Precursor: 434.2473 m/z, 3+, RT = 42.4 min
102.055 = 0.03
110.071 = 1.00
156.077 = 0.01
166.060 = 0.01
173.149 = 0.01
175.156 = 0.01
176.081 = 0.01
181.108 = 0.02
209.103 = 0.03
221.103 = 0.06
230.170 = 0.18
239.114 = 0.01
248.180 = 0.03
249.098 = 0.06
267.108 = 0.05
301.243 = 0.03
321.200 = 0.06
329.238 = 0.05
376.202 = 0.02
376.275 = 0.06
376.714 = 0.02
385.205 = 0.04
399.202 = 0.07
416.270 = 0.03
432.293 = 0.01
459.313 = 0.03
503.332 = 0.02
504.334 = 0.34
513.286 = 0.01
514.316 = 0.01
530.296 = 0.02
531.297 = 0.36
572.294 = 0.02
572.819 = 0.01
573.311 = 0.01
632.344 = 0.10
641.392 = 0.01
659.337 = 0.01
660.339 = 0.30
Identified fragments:
376.275  y1
504.334  y3
641.392  y4
321.200  y4++
329.238  b1
416.270  b2
531.297  b3
660.339  b4
399.202  b5++
376.714  y5-H2O++
513.286  b3-H2O
301.243  a1
632.344  a4
181.108  internal-HA-CO
209.103  internal-HA
239.114  internal-EH-CO
249.098  internal-EH-H2O
267.108  internal-EH
102.055  imm E
110.071  imm H
230.170  intact tag
Candidates, best first:
* [+229.1629]-VSDEHAGK[+229.1629] - 99%
Modifications: a TMT 6/10/11-plex tag on the N-terminus and a TMT 6/10/11-plex tag on K8 | Molecular formula: C50[13C]8H95N13[15N]2O18 | Monoisotopic mass: 1299.7189 Da | Mass error: +0.9 ppm | Matched intensity: 89% | Bonds covered: 6 of 7 | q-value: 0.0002 | Protein match: Fc gamma binding protein (FCGBP, A0A3Q2I7S8) | Residues: 2657-2664

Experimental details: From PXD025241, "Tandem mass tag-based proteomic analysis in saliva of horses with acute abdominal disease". Species sampled: Equus caballus. Conditions of this sample: material: saliva; mixed conditions: acute abdominal disease and healthy horses with pooled internal standard. The enzyme used for digestion was trypsin. The experiment used Q Exactive Plus as its mass spectrometer.